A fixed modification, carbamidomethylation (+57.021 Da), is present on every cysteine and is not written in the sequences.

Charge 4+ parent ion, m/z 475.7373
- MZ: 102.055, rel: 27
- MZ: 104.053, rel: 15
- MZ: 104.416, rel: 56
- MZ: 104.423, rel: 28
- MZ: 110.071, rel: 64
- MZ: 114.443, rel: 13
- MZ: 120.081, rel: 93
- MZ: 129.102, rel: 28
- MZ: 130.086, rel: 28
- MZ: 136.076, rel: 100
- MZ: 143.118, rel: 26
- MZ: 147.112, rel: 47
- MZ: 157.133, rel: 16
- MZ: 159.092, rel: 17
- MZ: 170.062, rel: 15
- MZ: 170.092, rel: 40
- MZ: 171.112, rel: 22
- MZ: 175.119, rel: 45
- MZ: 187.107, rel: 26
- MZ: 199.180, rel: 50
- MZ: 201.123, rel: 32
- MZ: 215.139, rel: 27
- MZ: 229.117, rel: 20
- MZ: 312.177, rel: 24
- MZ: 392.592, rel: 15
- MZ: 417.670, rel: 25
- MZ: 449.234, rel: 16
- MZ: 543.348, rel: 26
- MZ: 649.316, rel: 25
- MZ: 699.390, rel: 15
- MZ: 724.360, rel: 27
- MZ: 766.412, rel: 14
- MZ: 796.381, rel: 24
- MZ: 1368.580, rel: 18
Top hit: ILNSGYDVEIFEAHHR [90%]
PTMs: none
Formula: C85H126N24O26
Calculated monoisotopic mass: 1898.9275 Da
Precursor error: -3.9 ppm
Intensity explained: 49%
Cleavages seen: 5 of 15
Protein's organism: Bordetella bronchiseptica
Neutral mass: 1898.920 Da
Order not shown by the fragments: I1-I10, E12-A13
Explained peaks:
102.055 immonium E
110.071 immonium H
120.081 immonium F
136.076 immonium Y
175.119 y1
199.180 a2
201.123 int. VE-CO
229.117 int. VE
312.177 y2
449.234 y3
649.316 y5
796.381 y6

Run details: Organism of origin: Bordetella bronchiseptica. Recorded for this sample: material: cells; medium: Stainer-Scholte medium. Proteins were proteolysed with trypsin. Instrument = Q Exactive.